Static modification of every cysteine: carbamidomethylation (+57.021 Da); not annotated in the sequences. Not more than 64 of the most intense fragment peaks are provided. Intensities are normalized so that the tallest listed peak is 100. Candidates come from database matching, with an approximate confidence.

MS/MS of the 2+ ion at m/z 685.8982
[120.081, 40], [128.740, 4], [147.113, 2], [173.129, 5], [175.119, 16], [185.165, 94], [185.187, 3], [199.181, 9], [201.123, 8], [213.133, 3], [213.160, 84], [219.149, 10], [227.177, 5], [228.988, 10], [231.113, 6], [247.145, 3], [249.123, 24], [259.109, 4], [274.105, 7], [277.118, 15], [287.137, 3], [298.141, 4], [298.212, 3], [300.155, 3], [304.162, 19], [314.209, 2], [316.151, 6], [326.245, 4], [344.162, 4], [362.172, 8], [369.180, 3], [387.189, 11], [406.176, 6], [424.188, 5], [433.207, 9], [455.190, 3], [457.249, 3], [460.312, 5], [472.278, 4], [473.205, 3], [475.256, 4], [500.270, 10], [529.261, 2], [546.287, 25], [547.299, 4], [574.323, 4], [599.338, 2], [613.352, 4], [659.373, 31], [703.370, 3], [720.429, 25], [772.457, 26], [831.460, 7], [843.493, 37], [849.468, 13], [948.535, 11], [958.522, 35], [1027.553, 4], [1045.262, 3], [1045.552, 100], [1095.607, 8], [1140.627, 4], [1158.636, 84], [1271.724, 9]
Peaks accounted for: y1+ +R at 175.12 | y2+ +E at 304.16 | y3+ +E at 433.21 | y4+ +L at 546.29 | y5+ +I at 659.37 | y6+ +L at 772.46 | y7+ +A at 843.49 | y8+ +D at 958.52 | y9+ +S at 1045.55 | y10+ +L at 1158.64 | y11+ +L at 1271.72 | b2+ +VL at 213.16 | b3+ +L at 326.25 | b6+ +SDA at 599.34 | y2-NH3+ at 287.14 | y4-NH3+ at 529.26 | y10-H2O+ at 1140.63 | a2+ at 185.17 | internal-LS-CO at 173.13 | internal-LL-CO at 199.18 | internal-LS at 201.12 | internal-LL at 227.18 | internal-SDA at 274.11 | internal-LSD-H2O at 298.14 | internal-ALI at 298.21 | internal-DAL at 300.16 | internal-LLS at 314.21 | internal-LSD at 316.15 | internal-LSDA at 387.19
Matches:
1. VLLSDALILEER (firm, 99%)
PTMs: none; Formula: C61H107N15O20; Monoisotopic mass: 1369.7817 Da; Mass error: +0.1 ppm; Intensity explained: 71%; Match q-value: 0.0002; Precursor neutral mass: 1369.782 Da; Order not fixed by the main ion series: none

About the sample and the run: Sample details: organism: Metallosphaera javensis; material: whole cells; treatment: none (host monoculture). enzyme=trypsin. Acquired on Orbitrap Exploris 480 with HCD.